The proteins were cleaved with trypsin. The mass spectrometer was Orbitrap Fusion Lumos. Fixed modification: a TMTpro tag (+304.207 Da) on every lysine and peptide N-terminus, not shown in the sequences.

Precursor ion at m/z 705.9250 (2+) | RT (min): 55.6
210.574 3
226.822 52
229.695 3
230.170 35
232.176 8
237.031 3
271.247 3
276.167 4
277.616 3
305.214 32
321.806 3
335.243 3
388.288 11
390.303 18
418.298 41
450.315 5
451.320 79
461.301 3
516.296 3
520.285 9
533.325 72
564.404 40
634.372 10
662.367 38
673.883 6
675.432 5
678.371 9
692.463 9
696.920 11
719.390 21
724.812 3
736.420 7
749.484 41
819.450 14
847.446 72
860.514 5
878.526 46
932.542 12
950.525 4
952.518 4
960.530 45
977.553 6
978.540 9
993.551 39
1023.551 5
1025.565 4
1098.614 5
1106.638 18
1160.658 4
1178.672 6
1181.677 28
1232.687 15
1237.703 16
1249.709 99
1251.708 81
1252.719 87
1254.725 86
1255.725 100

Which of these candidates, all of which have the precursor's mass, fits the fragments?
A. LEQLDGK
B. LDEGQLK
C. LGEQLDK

B, sequence LDEGQLK. Tally of matched b and y ions: 4 for A, 12 for B and 4 for C.

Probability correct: 99%
Assignments: whole tag at 305.214; a1 at 390.303; b1 at 418.298; y1 at 451.320; b2 at 533.325; y2 at 564.404; a3 at 634.372; b3 at 662.367; y3-NH3 at 675.432; y3 at 692.463; precursor-H2O 2+ at 696.920; b4 at 719.390; y4 at 749.484; a5 at 819.450; b5 at 847.446; y5-H2O at 860.514; y5 at 878.526; a6 at 932.542; b6 at 960.530; y6 at 993.551